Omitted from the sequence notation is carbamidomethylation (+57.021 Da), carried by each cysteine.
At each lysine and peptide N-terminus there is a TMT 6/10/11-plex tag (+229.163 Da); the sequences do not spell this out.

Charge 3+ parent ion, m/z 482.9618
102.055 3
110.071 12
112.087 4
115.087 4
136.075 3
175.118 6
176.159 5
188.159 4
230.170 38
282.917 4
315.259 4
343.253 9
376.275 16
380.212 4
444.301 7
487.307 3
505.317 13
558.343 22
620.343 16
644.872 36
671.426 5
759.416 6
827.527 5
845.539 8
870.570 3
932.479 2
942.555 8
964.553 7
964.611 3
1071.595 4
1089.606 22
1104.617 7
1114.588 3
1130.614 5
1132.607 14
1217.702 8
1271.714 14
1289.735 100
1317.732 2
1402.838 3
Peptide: LTNIRDEK (firm, 99%)
Precursor error: +1.9 ppm
Matched intensity: 39%
Bond coverage: 7 of 7
Protein: T-complex protein 1 subunit theta (NEMVEDRAFT_v1g244189, A7SBU6)
Protein positions: 150-157
Order not fixed by the main ion series: none
Ion assignments: 102.055 (imm. E), 112.087 (imm. R-NH3), 230.170 (whole tag), 315.259 (a1), 343.253 (b1), 376.275 (y1), 380.212 (y4-NH3^2), 444.301 (b2), 487.307 (y2-H2O), 505.317 (y2), 558.343 (b3), 620.343 (y3), 671.426 (b4), 759.416 (y4-NH3), 827.527 (b5), 942.555 (b6), 1071.595 (b7), 1104.617 (y7)

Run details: The biological material was derived from Nematostella vectensis. The sample: material: decellularized mesoglea (extracellular matrix). Cleavage enzyme: trypsin. Instrument for these spectra: Q Exactive.